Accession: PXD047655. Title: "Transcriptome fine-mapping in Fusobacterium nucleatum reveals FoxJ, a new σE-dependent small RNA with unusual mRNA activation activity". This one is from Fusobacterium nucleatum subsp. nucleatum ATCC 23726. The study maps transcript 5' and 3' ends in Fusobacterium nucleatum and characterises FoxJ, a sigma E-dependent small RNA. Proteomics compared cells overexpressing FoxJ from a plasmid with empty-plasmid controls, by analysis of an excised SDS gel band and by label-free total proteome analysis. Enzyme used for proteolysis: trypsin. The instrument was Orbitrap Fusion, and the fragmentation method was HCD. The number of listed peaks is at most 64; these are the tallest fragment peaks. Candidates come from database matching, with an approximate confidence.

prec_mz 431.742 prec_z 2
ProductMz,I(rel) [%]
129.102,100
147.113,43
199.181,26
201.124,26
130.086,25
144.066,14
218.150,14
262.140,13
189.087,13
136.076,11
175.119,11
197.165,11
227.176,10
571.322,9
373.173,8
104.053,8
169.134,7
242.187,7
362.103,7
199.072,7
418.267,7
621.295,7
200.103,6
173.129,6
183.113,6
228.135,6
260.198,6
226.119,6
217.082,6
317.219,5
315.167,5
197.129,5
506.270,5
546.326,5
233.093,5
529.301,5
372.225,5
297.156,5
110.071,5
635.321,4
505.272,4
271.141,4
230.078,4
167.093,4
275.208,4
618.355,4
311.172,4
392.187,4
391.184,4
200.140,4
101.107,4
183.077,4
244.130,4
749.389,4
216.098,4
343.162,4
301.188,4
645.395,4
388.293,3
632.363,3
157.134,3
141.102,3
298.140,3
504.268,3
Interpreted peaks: 147.11 = y1, 260.20 = y2, 506.27 = y4, 621.30 = y5, 749.39 = y6, 242.19 = b2, 129.10 = y1-H2O, 130.09 = y1-NH3, 101.11 = immonium K, 104.05 = immonium M
Candidates:
1. LKDDMIK - 90%
2. DTVQSIAK selected as M+1 - 5%
Mods: none
Molecular formula: C37H67N9O12S
Matched intensity: 37%
Backbone bonds with an ion: 5 of 6
Source protein: Hemerythrin HHE cation binding domain protein (HMPREF0397_1924, D5RFD9)
Location: 456-462
Species: Fusobacterium nucleatum
Neutral mass: 861.469 Da
Residues whose order the peaks leave open: D4-M5